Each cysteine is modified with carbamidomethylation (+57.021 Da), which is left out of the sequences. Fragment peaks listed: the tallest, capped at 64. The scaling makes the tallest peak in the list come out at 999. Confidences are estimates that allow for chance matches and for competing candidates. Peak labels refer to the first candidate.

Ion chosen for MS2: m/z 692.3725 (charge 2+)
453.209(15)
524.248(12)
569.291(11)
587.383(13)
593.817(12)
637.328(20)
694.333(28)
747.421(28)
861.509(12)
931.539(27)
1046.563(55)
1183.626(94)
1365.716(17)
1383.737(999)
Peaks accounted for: b4 = 453.209 | b5 = 524.248 | y4 = 587.383 | b6 = 637.328 | y5 = 747.421 | y7 = 931.539 | y8 = 1046.563 | y9 = 1183.626 | p = 1383.737
Candidate: SLHDALCVVK[+86.0368]R, highly likely, 85%; alternatively another sequence or form, less likely, 15%
Modified residues: hydroxyisobutyrylation on K10
Chemical formula: C59H102N18O18S
Monoisotopic mass: 1382.7340 Da
Error: -2.6 ppm
Matched intensity: 94%
Observed mass: 1382.730 Da
Order taken from the database: S1-L2, V8-R11

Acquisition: The sample originates from Mus musculus. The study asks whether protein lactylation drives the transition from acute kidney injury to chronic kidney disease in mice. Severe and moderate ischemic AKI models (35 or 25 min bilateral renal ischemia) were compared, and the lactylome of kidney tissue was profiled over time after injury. The enzyme used for digestion was trypsin. Analysis was carried out on timsTOF Pro. The software merged each recognised isotope cluster into one peak at charge 1.